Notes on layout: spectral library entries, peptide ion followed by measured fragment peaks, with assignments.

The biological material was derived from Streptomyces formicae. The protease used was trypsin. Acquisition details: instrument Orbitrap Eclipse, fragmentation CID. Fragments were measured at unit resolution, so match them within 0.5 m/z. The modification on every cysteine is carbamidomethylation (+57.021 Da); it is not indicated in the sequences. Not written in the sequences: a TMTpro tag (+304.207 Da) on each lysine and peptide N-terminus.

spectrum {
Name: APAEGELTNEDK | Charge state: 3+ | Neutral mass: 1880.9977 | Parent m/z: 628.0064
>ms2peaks
376.27: 10 (b1+)
405.24: 7 (y4++)
430.21: 27 (b6++)
430.72: 8
447.16: 9
451.30: 39 (y1+)
455.80: 14 (y5++)
486.76: 47 (b7++)
487.33: 10
503.79: 7
512.24: 7 (y6++)
528.26: 21 (b8-H2O++)
537.36: 61 (b8++)
537.88: 17
566.34: 83 (y2+)
567.31: 11 (y2+ iso1)
571.65: 13
585.31: 10 (b9-H2O++)
594.31: 7 (b9++)
610.58: 7
614.27: 7
616.22: 46
616.66: 26
619.10: 7
658.83: 100 (b10++)
659.38: 38
673.42: 13 (b4+)
695.34: 28 (y3+)
707.88: 7
716.81: 8 (b11++)
792.38: 17 (y4-NH3+)
809.34: 21 (y4+)
810.27: 8 (y4+ iso1)
859.45: 29 (b6+)
860.40: 10 (b6+ iso1)
893.46: 17 (y5-NH3+)
910.49: 11 (y5+)
972.54: 21 (b7+)
973.54: 7 (b7+ iso1)
1073.56: 8 (b8+)
}
Certainty: 99%